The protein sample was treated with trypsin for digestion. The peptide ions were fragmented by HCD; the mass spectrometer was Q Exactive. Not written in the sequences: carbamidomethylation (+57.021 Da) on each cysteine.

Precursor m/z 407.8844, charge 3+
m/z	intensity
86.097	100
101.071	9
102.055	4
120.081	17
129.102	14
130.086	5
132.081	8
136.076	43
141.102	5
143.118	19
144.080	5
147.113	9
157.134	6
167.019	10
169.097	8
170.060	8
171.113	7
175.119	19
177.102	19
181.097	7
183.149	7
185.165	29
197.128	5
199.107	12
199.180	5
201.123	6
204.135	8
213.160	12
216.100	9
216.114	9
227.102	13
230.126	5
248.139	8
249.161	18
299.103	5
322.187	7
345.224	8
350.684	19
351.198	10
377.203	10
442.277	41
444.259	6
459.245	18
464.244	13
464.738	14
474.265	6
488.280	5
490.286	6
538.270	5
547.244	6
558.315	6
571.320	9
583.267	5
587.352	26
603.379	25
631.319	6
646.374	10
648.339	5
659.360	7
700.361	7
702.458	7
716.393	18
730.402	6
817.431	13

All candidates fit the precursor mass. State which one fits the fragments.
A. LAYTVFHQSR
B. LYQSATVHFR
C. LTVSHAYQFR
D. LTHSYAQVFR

B
Matched b and y ions per candidate: 1 for A, 8 for B, 2 for C and 2 for D.

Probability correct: 99%
Peak assignments: 175.119 y1+, 322.187 y2+, 459.245 y3+, 230.126 y3++, 558.315 y4+, 659.360 y5+, 730.402 y6+, 817.431 y7+, 464.244 y8-H2O++, 464.738 y8-NH3++, 249.161 a2+, 86.097 imm(L/I), 101.071 imm(Q), 120.081 imm(F), 136.076 imm(Y)